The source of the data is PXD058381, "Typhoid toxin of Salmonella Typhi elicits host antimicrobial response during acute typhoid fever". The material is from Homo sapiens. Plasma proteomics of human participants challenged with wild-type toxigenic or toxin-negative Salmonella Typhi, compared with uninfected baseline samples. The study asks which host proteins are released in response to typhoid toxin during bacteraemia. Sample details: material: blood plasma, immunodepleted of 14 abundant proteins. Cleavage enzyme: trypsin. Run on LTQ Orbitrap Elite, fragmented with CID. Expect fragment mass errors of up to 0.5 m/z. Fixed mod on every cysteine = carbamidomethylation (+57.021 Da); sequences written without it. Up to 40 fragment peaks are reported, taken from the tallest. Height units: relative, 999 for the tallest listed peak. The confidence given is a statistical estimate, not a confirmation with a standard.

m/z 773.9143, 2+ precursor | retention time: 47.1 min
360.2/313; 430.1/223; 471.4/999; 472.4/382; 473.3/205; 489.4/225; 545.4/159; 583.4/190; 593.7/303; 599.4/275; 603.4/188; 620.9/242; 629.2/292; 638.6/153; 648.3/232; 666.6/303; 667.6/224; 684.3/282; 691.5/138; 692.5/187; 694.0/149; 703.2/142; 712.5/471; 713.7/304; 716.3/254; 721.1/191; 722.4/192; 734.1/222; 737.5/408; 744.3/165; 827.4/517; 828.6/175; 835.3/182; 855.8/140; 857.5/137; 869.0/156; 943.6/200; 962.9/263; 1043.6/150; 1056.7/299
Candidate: (fo)-VYSLNDDLKPAKR
Match probability: 85%
Not ruled out: none found
Formula: C68H111N19O22
Precursor mass error: -0.7 ppm
Share of listed intensity explained: 38%
Bonds covered: 6 of 12
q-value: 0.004
Order not fixed by the main ion series: V1-Y2, S3-L4, N5-D6, P10-R13
Ion assignments: 471.4 [y4], 827.4 [y7], 712.5 [y6], 472.4 [y4 isotope], 360.2 [b3-H2O], 1056.7 [y9], 629.2 [y11 2+], 599.4 [y5], 835.3 [b7], 828.6 [y7 isotope]